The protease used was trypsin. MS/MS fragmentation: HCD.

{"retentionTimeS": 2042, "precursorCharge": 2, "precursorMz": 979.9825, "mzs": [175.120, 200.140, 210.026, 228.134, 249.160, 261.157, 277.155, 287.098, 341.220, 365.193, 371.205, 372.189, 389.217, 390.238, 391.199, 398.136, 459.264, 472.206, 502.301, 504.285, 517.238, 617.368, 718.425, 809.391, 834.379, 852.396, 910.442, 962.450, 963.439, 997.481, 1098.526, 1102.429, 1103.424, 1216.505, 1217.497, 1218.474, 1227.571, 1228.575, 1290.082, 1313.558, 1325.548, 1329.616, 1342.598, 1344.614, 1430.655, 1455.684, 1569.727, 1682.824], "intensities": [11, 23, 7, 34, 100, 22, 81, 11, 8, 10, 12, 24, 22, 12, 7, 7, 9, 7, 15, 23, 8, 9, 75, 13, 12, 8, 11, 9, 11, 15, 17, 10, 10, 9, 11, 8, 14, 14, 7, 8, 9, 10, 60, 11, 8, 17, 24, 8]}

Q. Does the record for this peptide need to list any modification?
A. The answer is yes: carbamidomethylation on C11.

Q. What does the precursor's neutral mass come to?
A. 1957.950 Da [(m/z − 1.00728) × 2].

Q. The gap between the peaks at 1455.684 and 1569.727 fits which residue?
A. Spacing 114.043 -> asparagine (N), residue mass 114.043.

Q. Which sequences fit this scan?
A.
1. YIINIDETSTC(cam)FIQNK (prob. 99%)

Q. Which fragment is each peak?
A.
m/z 200.140: internal IN-28
m/z 228.134: internal IN
m/z 249.160: a2
m/z 261.157: y2
m/z 277.155: b2
m/z 341.220: internal IIN
m/z 371.205: y3-18
m/z 372.189: y3-17
m/z 389.217: y3
m/z 390.238: b3
m/z 472.206: internal NIDE
m/z 502.301: y4
m/z 504.285: b4
m/z 617.368: b5
m/z 809.391: y6
m/z 910.442: y7
m/z 997.481: y8
m/z 1098.526: y9
m/z 1227.571: y10
m/z 1228.575: y10 isotope
m/z 1342.598: y11
m/z 1455.684: y12
m/z 1569.727: y13
m/z 1682.824: y14

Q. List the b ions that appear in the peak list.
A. b2, b3, b4 and b5.

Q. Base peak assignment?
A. The signal at m/z 249.160 corresponds to a2, namely the first 2 residues (YI), charge 1+, minus CO.